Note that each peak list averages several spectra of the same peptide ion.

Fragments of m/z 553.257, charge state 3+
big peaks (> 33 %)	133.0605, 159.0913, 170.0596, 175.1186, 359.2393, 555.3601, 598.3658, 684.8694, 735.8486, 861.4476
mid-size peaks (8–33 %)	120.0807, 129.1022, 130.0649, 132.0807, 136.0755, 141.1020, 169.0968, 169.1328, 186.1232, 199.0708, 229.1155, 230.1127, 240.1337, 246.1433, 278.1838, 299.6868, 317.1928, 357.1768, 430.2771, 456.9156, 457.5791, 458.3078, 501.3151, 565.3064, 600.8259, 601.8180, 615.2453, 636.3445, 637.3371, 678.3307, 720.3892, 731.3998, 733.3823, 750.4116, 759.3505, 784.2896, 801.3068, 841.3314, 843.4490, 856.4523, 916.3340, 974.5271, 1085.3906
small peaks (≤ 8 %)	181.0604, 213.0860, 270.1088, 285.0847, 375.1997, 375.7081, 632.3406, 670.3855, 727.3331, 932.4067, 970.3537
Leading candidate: WN[Deamidated]NN[Deamidated]RN[Deamidated]GEDPVAIR, 0.45; or WN[Deamidated]N[Deamidated]NRN[Deamidated]GEDPVAIR, 0.30
Annotation for the leading candidate: 555.3601 y5+, 159.0913 imm(W), 359.2393 y3+, 175.1186 y1+, 278.1838 y5++, 1085.3906 b9-H2O+, 458.3078 y4+, 856.4523 y8+, 670.3855 y6+, 727.3331 y13-H2O++, 285.0847 b2-NH3+

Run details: Taxon: Escherichia coli. Fragmentation technique: HCD.